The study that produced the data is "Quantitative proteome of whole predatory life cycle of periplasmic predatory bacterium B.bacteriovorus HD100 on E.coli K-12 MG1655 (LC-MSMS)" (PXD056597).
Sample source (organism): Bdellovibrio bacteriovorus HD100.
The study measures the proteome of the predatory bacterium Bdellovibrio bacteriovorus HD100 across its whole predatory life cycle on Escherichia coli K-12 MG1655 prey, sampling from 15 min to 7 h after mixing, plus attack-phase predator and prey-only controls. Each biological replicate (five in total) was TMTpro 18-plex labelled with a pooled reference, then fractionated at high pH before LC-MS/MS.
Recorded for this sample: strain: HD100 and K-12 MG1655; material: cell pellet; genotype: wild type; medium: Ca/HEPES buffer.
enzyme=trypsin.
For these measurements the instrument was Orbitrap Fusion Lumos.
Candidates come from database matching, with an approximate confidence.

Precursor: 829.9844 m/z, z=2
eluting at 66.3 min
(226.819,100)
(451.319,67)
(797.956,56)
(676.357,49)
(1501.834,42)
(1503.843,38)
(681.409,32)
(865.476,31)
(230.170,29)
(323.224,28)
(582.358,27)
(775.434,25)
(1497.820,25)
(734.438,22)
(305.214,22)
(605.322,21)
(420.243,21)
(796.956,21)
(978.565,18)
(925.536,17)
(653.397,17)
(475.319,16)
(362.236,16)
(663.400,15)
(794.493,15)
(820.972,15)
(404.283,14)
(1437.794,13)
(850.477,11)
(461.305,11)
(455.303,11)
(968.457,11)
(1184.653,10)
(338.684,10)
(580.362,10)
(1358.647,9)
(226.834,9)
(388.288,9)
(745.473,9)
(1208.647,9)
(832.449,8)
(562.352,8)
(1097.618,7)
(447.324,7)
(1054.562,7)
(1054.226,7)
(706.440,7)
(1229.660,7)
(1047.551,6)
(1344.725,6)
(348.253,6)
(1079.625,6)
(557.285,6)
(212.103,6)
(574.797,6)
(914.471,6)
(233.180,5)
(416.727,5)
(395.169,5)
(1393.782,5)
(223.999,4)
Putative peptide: [+304.2071]-GLSTAMITEK[+304.2071]
Posterior probability: 99%
Modified residues: a TMTpro tag on the N-terminus and a TMTpro tag on K10
Chemical formula: C60[13C]14H129N13[15N]4O22S
Monoisotopic mass: 1657.9570 Da
Error: -1.7 ppm
Share of listed intensity explained: 31%
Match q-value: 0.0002
Organism: Bdellovibrio bacteriovorus
Measured neutral mass: 1657.954 Da
Order not shown by the fragments: none
Explained peaks: 451.319 (y1), 580.362 (y2), 681.409 (y3), 794.493 (y4), 925.536 (y5), 1097.618 (y7), 1184.653 (y8), 362.236 (b1), 475.319 (b2), 562.352 (b3), 663.400 (b4), 734.438 (b5), 865.476 (b6), 978.565 (b7), 1208.647 (b9), 447.324 (a2), 706.440 (a5), 305.214 (whole tag)